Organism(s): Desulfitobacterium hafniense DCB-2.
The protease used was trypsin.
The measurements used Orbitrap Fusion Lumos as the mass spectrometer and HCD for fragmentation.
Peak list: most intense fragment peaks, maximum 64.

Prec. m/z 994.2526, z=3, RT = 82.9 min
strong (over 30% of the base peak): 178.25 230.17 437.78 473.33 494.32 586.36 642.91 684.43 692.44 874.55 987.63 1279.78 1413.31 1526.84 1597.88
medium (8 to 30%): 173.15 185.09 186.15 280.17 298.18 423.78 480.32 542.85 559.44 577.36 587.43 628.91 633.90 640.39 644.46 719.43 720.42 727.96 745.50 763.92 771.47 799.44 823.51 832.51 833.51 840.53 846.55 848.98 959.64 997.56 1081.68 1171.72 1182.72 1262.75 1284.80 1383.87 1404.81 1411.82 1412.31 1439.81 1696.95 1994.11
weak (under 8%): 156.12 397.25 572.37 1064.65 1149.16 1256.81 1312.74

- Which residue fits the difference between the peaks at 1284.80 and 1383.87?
  The observed gap, 99.07, agrees with the residue mass of valine (V), 99.07.

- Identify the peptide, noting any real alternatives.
  (+229.16)-K(+229.16)GTEIPSLVASC(+57.02)PTGAIRPNPK(+229.16)
Probability: 99%
Competing matches: none close

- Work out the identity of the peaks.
  874.55 is b4 | 1279.78 is y10 | 586.36 is b7^2 | 987.63 is b5 | 230.17 is tag ion | 437.78 is b4^2 | 642.91 is b8^2 | 494.32 is b5^2 | 692.44 is b9^2 | 684.43 is y4 | 473.33 is y2 | 1597.88 is y13 | 1526.84 is y12 | 577.36 is b7-18^2 | 959.64 is a5 | 1439.81 is y11 | 640.39 is y10^2 | 846.55 is a4 | 587.43 is b1 | 1171.72 is b7 | 997.56 is y17^2 | 633.90 is b8-18^2 | 542.85 is b6^2 | 1081.68 is y8 | 1284.80 is b8 | 823.51 is y5-17 | 1262.75 is y10-17 | 298.18 is int(IPS) | 727.96 is b10^2 | 799.44 is y13^2 | 763.92 is y12^2 | 745.50 is b3 | 1994.11 is y17 | 1383.87 is b9 | 1696.95 is y14 | 1182.72 is y9 | 559.44 is a1 | 848.98 is y14^2 | 280.17 is int(IPS-18) | 185.09 is int(PS) | 644.46 is b2 | 840.53 is y5 | 771.47 is b11^2 | 1149.16 is b18^2 | 397.25 is int(PSLV) | 1064.65 is y8-17 | 1256.81 is a8